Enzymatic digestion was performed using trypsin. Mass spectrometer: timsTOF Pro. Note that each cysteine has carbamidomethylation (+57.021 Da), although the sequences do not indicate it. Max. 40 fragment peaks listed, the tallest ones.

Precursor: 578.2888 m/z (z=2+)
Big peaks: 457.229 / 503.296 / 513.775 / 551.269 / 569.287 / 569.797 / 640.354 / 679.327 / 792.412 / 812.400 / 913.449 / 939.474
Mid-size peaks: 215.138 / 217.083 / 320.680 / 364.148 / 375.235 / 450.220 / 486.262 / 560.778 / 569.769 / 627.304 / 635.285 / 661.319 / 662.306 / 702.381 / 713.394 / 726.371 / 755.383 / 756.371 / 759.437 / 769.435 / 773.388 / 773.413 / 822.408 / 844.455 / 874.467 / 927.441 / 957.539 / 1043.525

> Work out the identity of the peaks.
215.138 -> a_2 | 320.680 -> y_5^2 | 375.235 -> y_3 | 457.229 -> y_8^2 | 486.262 -> y_4-NH3 | 503.296 -> y_4 | 513.775 -> y_9^2 | 569.287 -> prec-H2O^2 | 635.285 -> b_6-H2O | 640.354 -> y_5 | 755.383 -> y_6 | 812.400 -> y_7 | 913.449 -> y_8

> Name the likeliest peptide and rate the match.
ELTGDHQLSR
Assignment confidence: high, 99%

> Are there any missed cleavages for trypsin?
The peptide contains none.

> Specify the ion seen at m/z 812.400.
m/z 812.400 is assigned as y_7, that is, the last 7 residues (GDHQLSR), charge 1+.

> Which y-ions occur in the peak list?
y3, y4, y5, y6, y7, y8 and y9.